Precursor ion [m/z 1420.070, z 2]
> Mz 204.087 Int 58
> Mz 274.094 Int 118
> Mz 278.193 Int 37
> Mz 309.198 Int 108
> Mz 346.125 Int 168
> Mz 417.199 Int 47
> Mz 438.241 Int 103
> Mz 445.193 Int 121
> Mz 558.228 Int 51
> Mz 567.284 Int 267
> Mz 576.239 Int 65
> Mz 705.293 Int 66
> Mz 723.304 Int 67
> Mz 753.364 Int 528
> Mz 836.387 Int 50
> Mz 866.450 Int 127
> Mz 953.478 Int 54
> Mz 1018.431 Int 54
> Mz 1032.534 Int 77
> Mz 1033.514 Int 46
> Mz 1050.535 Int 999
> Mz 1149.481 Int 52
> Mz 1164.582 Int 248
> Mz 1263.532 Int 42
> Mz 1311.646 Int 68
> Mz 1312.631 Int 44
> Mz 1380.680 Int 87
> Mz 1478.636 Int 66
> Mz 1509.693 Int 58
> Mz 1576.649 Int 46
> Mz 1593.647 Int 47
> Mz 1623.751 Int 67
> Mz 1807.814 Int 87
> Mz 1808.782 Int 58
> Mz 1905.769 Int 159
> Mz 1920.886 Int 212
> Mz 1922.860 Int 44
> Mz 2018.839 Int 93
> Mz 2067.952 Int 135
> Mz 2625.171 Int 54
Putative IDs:
#1 TEDVMFIS(ph)DNES(ph)FNPSLWEEQR(+6) | very high, 99%
Mods: phosphorylation on S8, phosphorylation on S12 and a heavy SILAC label on R22
Formula: C110[13C]6H171N29O48P2S
Monoisotopic mass: 2838.1229 Da
Bonds covered: 15 of 21
Protein: Erbin (ERBIN, Q96RT1)
Position in protein: 433-454
Organism: Homo sapiens
Residues the ladder does not order: T1-D3, S8-E11, Q21-R22
Labelled peaks:
  309.198 y2
  438.241 y3
  567.284 y4
  753.364 y5
  866.450 y6
  953.478 y7
  1050.535 y8
  1164.582 y9
  1311.646 y10
  1478.636 y11
  346.125 b3
  445.193 b4
  576.239 b5
  723.304 b6
  836.387 b7
  1033.514 y8-NH3
  1623.751 y13-H3PO4
  1905.769 y15-H3PO4
  558.228 b5-H2O
  705.293 b6-H2O
  1263.532 b11-H3PO4
  417.199 a4

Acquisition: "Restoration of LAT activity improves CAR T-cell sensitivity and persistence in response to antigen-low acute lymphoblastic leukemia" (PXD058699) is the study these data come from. Taxonomy: Homo sapiens. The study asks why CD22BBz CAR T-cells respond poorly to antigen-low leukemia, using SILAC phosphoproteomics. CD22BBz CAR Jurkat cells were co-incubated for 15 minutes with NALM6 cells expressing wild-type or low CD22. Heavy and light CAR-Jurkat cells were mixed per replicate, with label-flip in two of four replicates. Digestion protease: trypsin. Data were collected on Q Exactive HF-X. Where isotope peaks gave a fragment's charge, it was converted to its singly charged m/z.